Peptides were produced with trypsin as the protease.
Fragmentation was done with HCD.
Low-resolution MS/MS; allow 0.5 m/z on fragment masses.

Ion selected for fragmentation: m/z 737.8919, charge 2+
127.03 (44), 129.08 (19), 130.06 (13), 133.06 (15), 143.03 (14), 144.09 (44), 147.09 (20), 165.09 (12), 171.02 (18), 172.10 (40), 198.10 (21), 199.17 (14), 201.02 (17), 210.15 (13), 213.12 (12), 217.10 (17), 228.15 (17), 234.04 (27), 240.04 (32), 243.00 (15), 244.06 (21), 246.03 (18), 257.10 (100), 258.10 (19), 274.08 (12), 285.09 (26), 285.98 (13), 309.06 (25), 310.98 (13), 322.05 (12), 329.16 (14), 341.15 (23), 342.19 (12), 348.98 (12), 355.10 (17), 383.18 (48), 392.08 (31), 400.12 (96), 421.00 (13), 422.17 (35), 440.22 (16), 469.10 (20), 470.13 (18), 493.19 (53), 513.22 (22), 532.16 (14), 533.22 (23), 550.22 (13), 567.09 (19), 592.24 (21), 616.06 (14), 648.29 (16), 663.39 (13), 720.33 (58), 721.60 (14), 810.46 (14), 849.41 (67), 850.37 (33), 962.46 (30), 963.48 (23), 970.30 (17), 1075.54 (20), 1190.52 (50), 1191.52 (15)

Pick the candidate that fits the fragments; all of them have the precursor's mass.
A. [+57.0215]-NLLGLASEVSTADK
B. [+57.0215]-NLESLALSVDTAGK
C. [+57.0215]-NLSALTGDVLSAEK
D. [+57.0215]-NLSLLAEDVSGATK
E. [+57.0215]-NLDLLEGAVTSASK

Option: E; peptide: [+57.0215]-NLDLLEGAVTSASK. Counting the matched b and y ions gives 4 for A, 4 for B, 4 for C, 4 for D and 15 for E.

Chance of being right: 85%
Matched peaks: 129.08 y1-H2O; 144.09 a1; 147.09 y1; 172.10 b1; 217.10 y2-NH3; 234.04 y2; 257.10 a2; 285.09 b2; 383.18 b3-NH3; 392.08 y4; 400.12 b3; 493.19 y5; 513.22 b4; 592.24 y6; 663.39 y7; 720.33 y8; 849.41 y9; 850.37 y9 M+1; 962.46 y10; 963.48 y10 M+1; 1075.54 y11; 1190.52 y12; 1191.52 y12 M+1